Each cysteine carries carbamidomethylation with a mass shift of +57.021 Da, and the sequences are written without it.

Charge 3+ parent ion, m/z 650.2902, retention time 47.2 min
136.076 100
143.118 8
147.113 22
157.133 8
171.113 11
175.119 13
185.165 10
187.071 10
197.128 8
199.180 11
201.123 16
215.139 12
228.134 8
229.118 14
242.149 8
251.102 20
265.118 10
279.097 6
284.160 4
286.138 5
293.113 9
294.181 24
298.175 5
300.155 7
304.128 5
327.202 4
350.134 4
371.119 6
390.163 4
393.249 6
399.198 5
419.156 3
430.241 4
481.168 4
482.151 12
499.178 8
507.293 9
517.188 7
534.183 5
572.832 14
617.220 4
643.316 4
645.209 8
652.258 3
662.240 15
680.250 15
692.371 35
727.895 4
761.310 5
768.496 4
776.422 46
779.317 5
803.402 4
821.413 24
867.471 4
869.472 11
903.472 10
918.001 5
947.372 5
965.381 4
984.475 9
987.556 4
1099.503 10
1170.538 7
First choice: QDDGTYVADYEGQNVFK
Match confidence: high
Other contenders: none
Elemental formula: C85H121N21O32; Bonds covered: 11 of 16; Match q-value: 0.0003; Neutral mass: 1947.849 Da; Order not fixed by the main ion series: Q1-T5, G12-Q13
Peak annotations:
136.076 100 imm(Y)
143.118 8 internal VA-CO
147.113 22 y1
157.133 8 unknown
171.113 11 internal VA
175.119 13 unknown
185.165 10 unknown
187.071 10 internal AD
197.128 8 y3^2+
199.180 11 unknown
201.123 16 unknown
215.139 12 unknown
228.134 8 unknown
229.118 14 unknown
242.149 8 unknown
251.102 20 internal DY-CO
265.118 10 internal TY
279.097 6 internal DY
284.160 4 unknown
286.138 5 internal VAD
293.113 9 internal YE
294.181 24 y2
298.175 5 unknown
300.155 7 unknown
304.128 5 unknown
327.202 4 unknown
350.134 4 internal ADY
371.119 6 unknown
390.163 4 unknown
393.249 6 y3
399.198 5 internal GQNV
419.156 3 unknown
430.241 4 unknown
481.168 4 unknown
482.151 12 unknown
499.178 8 b5-H2O
507.293 9 y4
517.188 7 b5
534.183 5 unknown
572.832 14 unknown
617.220 4 unknown
643.316 4 unknown
645.209 8 unknown
652.258 3 a6
662.240 15 b6-H2O
680.250 15 b6
692.371 35 y6
727.895 4 unknown
761.310 5 b7-H2O
768.496 4 unknown
776.422 46 unknown
779.317 5 b7
803.402 4 y7-H2O
821.413 24 y7
867.471 4 unknown
869.472 11 unknown
903.472 10 unknown
918.001 5 unknown
947.372 5 b9-H2O
965.381 4 b9
984.475 9 y8
987.556 4 unknown
1099.503 10 y9
1170.538 7 y10

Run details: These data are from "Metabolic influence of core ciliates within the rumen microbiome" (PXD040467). Organism of origin: Bos taurus. Sample details: material: rumen fluid; extract: SDS lysate, in-gel tryptic digest. Peptides were produced with trypsin as the protease. Instrument: Q Exactive HF.